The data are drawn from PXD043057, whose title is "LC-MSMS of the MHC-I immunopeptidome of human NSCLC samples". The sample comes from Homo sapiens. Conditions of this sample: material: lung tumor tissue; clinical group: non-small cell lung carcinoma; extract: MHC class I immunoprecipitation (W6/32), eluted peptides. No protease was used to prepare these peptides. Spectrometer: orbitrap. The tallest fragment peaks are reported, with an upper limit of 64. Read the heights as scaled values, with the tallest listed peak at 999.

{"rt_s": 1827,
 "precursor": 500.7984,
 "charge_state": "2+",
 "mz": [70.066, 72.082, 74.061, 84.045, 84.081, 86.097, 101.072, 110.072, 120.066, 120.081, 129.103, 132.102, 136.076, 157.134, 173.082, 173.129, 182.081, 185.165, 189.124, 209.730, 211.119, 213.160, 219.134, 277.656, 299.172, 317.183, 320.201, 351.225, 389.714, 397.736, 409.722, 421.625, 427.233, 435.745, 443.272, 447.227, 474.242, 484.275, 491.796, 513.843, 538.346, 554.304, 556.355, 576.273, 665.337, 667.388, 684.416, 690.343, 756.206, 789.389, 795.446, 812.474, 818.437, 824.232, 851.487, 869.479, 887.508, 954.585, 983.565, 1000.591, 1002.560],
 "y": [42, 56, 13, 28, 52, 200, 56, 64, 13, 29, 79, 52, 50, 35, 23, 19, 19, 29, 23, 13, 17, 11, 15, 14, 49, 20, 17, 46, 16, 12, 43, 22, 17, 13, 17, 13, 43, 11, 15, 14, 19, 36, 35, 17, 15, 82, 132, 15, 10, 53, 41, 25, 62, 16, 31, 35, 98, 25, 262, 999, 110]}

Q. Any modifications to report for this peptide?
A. No, there is none to report.

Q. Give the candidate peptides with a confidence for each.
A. ARSKLQQGL
P(correct): 0.99
Runners-up: none found

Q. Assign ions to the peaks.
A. y1 (132.102), y2 (189.124), y3 (317.183), b4 (443.272), b5 (556.355), b6 (684.416), b7 (812.474), y3-H2O (299.172), y4-H2O (427.233), b2-NH3 (211.119), b5-H2O (538.346), b6-NH3 (667.388), b7-NH3 (795.446), b7-H2O²⁺ (397.736), b8-H2O (851.487), precursor-H2O²⁺ (491.796), precursor (1000.591), imm. Q-NH3 (84.045), imm. K-NH3 (84.081), imm. L/I (86.097), imm. Q (101.072)

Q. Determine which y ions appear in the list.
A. y1, y2 and y3.

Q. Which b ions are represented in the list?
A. b4, b5, b6 and b7.

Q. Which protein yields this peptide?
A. Zinc finger protein 217 (ZNF217, O75362), residues 184 to 192.